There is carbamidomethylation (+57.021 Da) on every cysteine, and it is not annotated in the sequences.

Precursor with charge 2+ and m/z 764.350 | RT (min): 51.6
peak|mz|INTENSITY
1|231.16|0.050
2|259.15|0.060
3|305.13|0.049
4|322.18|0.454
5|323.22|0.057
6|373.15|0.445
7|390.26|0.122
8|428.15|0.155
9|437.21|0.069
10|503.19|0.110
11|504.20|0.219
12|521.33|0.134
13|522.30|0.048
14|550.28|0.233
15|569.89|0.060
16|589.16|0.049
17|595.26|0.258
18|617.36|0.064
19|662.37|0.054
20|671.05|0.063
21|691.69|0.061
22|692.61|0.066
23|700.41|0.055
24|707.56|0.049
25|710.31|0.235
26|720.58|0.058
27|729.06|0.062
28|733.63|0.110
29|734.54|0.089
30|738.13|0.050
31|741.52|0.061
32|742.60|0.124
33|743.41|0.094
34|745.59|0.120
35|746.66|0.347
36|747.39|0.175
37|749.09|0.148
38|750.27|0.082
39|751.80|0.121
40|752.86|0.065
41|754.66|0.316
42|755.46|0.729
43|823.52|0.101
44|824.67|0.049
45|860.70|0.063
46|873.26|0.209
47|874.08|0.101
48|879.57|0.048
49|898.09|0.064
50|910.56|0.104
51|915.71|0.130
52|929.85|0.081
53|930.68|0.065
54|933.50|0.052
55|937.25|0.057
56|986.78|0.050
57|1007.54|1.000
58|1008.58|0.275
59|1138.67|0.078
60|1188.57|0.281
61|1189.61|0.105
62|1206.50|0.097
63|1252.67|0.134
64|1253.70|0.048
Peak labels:
* 259.15 = b2-NH3
* 305.13 = y2-NH3
* 322.18 = y2
* 373.15 = b3-NH3
* 390.26 = b3
* 437.21 = y3
* 503.19 = b4-H2O
* 504.20 = b4-NH3
* 521.33 = b4
* 522.30 = b4 iso1
* 569.89 = y10^2
* 595.26 = y5
* 700.41 = y12^2
* 710.31 = y6
* 755.46 = parent-H2O^2
* 823.52 = y7
* 824.67 = y7 iso1
* 910.56 = y8
* 933.50 = b8
* 1007.54 = y9
* 1008.58 = y9 iso1
* 1138.67 = y10
* 1188.57 = b11-H2O
* 1206.50 = b11
* 1252.67 = y11
* 1253.70 = y11 iso1
Peptide: QFNMPSIDGTN(deam)FR (prob. 99%)
Calculated monoisotopic mass: 1526.6824 Da; Explained intensity: 57%; Cleavages seen: 10 of 12; Protein match: Uncharacterized protein (Tb11.01.1600, Q383U6); Residues: 142-154

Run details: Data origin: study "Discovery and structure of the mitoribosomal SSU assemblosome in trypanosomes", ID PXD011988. In terms of species, the sample is from Trypanosoma brucei brucei TREU927. Conditions of this sample: strain: TREU927; material: affinity-purified mitoribosomal small subunit assembly intermediate. Protease for the digest: trypsin. Analysis was carried out on LTQ Orbitrap Elite. Fragment m/z values are accurate only to about 0.5.